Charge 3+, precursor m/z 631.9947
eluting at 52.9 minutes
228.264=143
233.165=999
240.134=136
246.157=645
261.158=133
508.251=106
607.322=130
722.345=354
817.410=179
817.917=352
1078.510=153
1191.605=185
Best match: FLGAGEKIDQLDVFDAR 90%
Modifications: none
Theoretical neutral mass: 1892.9632 Da
Precursor mass error: -0.5 ppm
Matched intensity: 82%
Bonds covered: 7 of 16
Source protein: Signal recognition particle protein (srp, A0A0H3CCF4)
Residues: 273-289
Protein's organism: Caulobacter vibrioides
Observed mass: 1892.962 Da
Order not fixed by the main ion series: F1-L2, G3-K7, D9-L11, F14-D15, A16-R17
Peak assignments:
m/z 233.165: a2
m/z 246.157: y2
m/z 722.345: y6
m/z 1191.605: y10
m/z 817.410: y15^2
m/z 1078.510: y9
m/z 261.158: b2
m/z 607.322: y5
m/z 508.251: y4

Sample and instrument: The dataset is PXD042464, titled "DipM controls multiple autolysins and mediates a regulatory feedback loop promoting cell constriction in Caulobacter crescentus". organism=Caulobacter vibrioides. The protein sample was treated with trypsin for digestion. Instrument: Q Exactive Plus; fragmentation: HCD.